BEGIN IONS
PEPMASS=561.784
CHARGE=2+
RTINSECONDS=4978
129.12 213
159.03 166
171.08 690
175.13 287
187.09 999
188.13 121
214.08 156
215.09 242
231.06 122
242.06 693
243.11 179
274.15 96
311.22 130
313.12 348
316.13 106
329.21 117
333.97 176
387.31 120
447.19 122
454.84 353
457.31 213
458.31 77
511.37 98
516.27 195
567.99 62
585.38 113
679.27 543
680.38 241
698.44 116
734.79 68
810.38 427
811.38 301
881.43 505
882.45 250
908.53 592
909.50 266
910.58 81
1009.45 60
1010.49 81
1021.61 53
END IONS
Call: (+42.01)-AGAAMYELVR
Confidence in the match: very high, 99%
Mods: acetylation on the N-terminus
Explained intensity: 47%
Cleavages seen: 9 of 9
Protein: V-type proton ATPase catalytic subunit A (ATP6V1A, P38606)
Position in protein: 35-44
Protein's organism: Homo sapiens
Explained peaks:
b3	242.06
b2	171.08
y5	679.27
y7	881.43
y6	810.38
b4	313.12
y1	175.13
y7 isotope	882.45
y5 isotope	680.38
y4	516.27
a3	214.08
y3	387.31
y2	274.15
y9	1009.45

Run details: The analysed material came from Homo sapiens. The study asks whether the two splice isoforms of CDC42, the ubiquitous (CDC42u) and the brain isoform (CDC42b), bind different partners. GFP-tagged constitutively active forms of each isoform, and a GFP-only control, were expressed in HEK cells and pulled down with GFP-Trap beads. Co-precipitated proteins were identified by LC-MS/MS with 4 replicates per condition. Cleaved with trypsin. Instrument: Orbitrap Fusion (fragmentation by HCD). Expect fragment mass errors of up to 0.5 m/z.